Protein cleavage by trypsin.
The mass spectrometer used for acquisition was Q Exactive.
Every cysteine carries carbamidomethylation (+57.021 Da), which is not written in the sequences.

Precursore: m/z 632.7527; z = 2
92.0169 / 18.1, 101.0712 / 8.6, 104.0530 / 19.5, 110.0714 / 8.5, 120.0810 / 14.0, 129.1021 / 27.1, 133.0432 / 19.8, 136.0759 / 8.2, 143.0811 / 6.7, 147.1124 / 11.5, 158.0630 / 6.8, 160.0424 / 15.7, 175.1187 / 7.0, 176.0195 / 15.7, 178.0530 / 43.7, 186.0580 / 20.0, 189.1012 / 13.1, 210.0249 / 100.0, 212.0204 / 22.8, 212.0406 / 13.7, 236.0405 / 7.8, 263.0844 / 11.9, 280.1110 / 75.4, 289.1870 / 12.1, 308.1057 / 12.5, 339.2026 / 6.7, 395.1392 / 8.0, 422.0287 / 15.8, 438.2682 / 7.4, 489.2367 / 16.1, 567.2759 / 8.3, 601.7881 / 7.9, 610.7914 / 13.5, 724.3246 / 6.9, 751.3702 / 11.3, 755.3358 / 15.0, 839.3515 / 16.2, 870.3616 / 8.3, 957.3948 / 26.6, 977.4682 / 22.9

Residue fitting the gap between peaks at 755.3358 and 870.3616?
Subtraction gives 115.0258, which matches the residue mass of aspartate (D) (115.0269).

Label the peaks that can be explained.
| m/z | ion |
|---|---|
| 104.0530 | imm(M) |
| 120.0810 | imm(F) |
| 129.1021 | y1-H2O |
| 133.0432 | a1 |
| 136.0759 | imm(Y) |
| 147.1124 | y1 |
| 280.1110 | a2 |
| 289.1870 | y3 |
| 308.1057 | b2 |
| 395.1392 | b3 |
| 567.2759 | y5 |
| 755.3358 | y7 |
| 870.3616 | y8 |
| 957.3948 | y9 |

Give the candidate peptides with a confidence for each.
{"CFSDGMYDAAK": 0.99}

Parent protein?
Clathrin heavy chain (Chc, P29742), residues 1206 to 1216.

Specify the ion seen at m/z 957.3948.
What appears at m/z 957.3948 is y9, namely the last 9 residues (SDGMYDAAK), charge 1+.

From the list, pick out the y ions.
y1, y3, y5, y7, y8 and y9.